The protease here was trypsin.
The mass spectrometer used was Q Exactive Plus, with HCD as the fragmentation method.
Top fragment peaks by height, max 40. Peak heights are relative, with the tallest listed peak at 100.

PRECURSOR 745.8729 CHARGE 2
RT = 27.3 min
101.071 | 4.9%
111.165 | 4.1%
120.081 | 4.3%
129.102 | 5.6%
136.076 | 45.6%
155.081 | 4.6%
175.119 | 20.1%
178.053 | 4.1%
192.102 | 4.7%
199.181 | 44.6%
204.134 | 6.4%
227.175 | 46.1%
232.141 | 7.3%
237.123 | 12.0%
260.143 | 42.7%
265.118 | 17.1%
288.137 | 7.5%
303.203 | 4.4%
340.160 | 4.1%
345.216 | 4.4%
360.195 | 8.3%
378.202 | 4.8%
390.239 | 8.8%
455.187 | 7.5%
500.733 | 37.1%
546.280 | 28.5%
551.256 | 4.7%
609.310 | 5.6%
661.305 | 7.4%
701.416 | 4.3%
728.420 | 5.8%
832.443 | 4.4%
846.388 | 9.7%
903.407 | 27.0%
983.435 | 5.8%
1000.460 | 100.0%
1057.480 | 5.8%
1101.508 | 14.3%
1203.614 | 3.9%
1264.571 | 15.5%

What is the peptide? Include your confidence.
- LLYTPGGQDWQGR - 0.99

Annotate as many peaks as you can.
101.071: imm. Q, 136.076: imm. Y, 155.081: int(PG), 175.119: y1, 199.181: a2, 227.175: b2, 232.141: y2, 237.123: int(YT-CO), 265.118: int(YT), 340.160: int(PGGQ), 360.195: int(LYT-H2O), 378.202: int(LYT), 390.239: b3, 455.187: int(PGGQD), 500.733: y9^2+, 546.280: y4, 551.256: y10^2+, 661.305: y5, 846.388: y7, 903.407: y8, 983.435: y9-NH3, 1000.460: y9, 1101.508: y10, 1264.571: y11

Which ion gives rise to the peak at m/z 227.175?
The signal at m/z 227.175 corresponds to b2, namely the first 2 residues (LL), charge 1+.

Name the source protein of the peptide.
DUF7939 domain-containing protein (A1507_13315, A0A177NCN7, Methylomonas koyamae), residues 517 to 529 (other genes whose proteins hold it: 1).

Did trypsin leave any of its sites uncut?
None were missed.